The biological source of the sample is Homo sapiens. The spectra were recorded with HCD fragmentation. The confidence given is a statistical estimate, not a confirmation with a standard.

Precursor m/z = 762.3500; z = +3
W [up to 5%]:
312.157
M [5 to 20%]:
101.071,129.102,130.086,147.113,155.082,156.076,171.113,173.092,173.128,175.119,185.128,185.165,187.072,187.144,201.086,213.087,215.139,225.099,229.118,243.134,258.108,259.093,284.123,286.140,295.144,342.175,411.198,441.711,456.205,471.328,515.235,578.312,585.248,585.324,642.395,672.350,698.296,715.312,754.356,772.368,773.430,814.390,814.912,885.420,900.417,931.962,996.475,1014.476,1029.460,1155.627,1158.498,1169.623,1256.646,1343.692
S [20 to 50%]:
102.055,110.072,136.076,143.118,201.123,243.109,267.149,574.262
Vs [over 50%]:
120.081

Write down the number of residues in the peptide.
The peptide is 20 residues long.

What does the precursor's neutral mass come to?
2284.028 Da. Working: subtract the proton mass 1.00728 from the m/z, then multiply by 3.

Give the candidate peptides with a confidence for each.
HSSVYPTQEELEAVQNMVSH
Posterior probability: 0.90

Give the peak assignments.
101.071	imm Q
102.055	imm E
110.072	imm H
136.076	imm Y
156.076	y1+
225.099	b2+
243.109	y2+
342.175	y3+
411.198	b4+
441.711	b8-H2O++
456.205	internal PTQE
515.235	b9++
574.262	b5+
585.248	internal PTQEE
698.296	y6-NH3+
715.312	y6+
754.356	b7-H2O+
772.368	b7+
814.390	y7+
885.420	y8+
900.417	b8+
996.475	y9-H2O+
1014.476	y9+
1029.460	b9+
1158.498	b10+

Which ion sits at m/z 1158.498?
The signal at m/z 1158.498 corresponds to b10+, namely the first 10 residues (HSSVYPTQEE), charge 1+.

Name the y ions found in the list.
y1, y2, y3, y6, y7, y8 and y9.